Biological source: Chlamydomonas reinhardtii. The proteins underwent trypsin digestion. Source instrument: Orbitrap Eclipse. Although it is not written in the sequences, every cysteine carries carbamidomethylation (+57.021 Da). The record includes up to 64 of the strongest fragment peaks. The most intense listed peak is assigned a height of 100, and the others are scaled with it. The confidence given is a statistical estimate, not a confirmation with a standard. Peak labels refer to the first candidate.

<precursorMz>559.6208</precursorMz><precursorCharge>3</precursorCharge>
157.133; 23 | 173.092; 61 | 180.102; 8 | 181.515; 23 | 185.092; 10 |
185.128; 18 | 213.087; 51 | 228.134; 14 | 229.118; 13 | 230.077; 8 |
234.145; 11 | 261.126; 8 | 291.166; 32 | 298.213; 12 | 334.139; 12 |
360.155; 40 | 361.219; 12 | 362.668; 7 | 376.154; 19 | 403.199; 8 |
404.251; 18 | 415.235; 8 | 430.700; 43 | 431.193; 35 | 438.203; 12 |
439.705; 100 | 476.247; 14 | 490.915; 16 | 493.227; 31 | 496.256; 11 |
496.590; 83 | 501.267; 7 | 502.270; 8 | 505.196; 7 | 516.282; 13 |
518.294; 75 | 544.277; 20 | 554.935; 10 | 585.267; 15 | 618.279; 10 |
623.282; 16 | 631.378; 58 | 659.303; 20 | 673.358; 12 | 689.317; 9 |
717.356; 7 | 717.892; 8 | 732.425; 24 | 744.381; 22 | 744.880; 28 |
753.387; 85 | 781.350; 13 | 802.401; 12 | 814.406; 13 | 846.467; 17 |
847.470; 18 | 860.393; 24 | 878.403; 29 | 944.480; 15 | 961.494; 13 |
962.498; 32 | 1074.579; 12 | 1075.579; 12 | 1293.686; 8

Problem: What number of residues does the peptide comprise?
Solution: 16 residues in total.

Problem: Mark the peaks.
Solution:
173.09: b(2)+
234.15: y(2)+
291.17: y(3)+
334.14: internal DFA
360.16: internal PDF
404.25: y(4)+
431.19: internal PDFA
501.27: y(5)-NH3+
518.29: y(5)+
544.28: internal PDFAL
585.27: b(6)-H2O+
631.38: y(6)+
659.30: internal PDFALD
732.43: y(7)+
846.47: y(8)+
847.47: y(8)+ iso1
961.49: y(9)+
1074.58: y(10)+
1075.58: y(10)+ iso1

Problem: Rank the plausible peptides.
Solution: ATPDFALDNTLNLGSK (confident, 99%)

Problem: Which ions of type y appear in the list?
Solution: y2, y3, y4, y5, y6, y7, y8, y9 and y10.

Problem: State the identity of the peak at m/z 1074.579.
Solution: The signal at m/z 1074.579 corresponds to y(10)+, namely the last 10 residues (LDNTLNLGSK), charge 1+.

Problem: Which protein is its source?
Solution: Fibrocystin-L (CHLRE_07g340450v5, A0A2K3DKH4), residues 3275 to 3290.